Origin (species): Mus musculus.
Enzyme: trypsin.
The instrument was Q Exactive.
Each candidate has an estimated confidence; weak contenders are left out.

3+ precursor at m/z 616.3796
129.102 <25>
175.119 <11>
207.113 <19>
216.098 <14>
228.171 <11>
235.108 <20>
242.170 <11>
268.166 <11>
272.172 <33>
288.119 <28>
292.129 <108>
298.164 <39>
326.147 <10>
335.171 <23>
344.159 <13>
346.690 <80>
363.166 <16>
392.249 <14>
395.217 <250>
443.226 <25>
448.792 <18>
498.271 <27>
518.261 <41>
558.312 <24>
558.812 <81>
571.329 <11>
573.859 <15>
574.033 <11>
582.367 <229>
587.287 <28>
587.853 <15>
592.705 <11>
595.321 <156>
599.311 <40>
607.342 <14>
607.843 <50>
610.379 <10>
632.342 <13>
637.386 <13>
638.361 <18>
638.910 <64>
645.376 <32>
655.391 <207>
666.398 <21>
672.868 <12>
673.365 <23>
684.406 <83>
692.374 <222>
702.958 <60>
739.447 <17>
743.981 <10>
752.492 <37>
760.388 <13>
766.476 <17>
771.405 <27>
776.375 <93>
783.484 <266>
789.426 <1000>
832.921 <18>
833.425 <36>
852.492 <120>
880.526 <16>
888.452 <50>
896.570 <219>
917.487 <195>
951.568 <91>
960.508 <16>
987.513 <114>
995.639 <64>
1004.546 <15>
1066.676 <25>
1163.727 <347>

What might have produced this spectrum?
AGSQVKIPAVIKGRPTPK, probability 99%

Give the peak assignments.
655.391 [y6] | 783.484 [y7 +K] | 392.249 [y7^2+] | 896.570 [y8 +I] | 448.792 [y8^2+] | 995.639 [y9 +V] | 1066.676 [y10 +A] | 1163.727 [y11 +P] | 582.367 [y11^2+] | 638.910 [y12^2+ +I] | 702.958 [y13^2+ +K] | 752.492 [y14^2+ +V] | 592.705 [y17^3+ +GSQ] | 216.098 [b3 +AGS] | 344.159 [b4 +Q] | 443.226 [b5 +V] | 684.406 [b7 +KI] | 852.492 [b9 +PA] | 951.568 [b10 +V] | 129.102 [y1-H2O] | 637.386 [y6-H2O] | 638.361 [y6-NH3] | 573.859 [y11-NH3^2+] | 743.981 [y14-NH3^2+] | 326.147 [b4-H2O] | 666.398 [b7-H2O] | 610.379 [precursor-H2O^3+] | 268.166 [PAV internal]